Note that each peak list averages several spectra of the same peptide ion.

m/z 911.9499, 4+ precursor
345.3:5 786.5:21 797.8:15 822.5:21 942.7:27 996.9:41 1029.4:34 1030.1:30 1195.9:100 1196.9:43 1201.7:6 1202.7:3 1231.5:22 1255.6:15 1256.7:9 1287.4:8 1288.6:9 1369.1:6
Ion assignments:
| m/z | ion |
|---|---|
| 345.3 | y3 |
| 786.5 | y14^2 or b20^3 |
| 797.8 | y22^3 |
| 822.5 | y7 |
| 1029.4 | b26^3 |
| 1195.9 | y22^2 |
| 1201.7 | y10 |
| 1202.7 | y10 13C |
| 1231.5 | y23^2 |
| 1255.6 | b9 |
| 1256.7 | b9 13C |
| 1288.6 | y11 |
| 1369.1 | y25^2 |
Proposed peptides:
1. (itraq8)-GM(ox)VDSVFQAPMGTGTHHAVLSSYEYVSQGLR (prob. 85%)
Modified residues: an iTRAQ 8-plex tag on the N-terminus and oxidation on M2
Elemental formula: C152[13C]7H246N43[15N]O50S2
Source protein: Ribulose bisphosphate carboxylase/oxygenase activase, chloroplastic (RCA, P10896)
Position in protein: 90-120

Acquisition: The biological material was derived from Arabidopsis thaliana. Fragmentation mode: CID. Expect fragment mass errors of up to 0.5 m/z.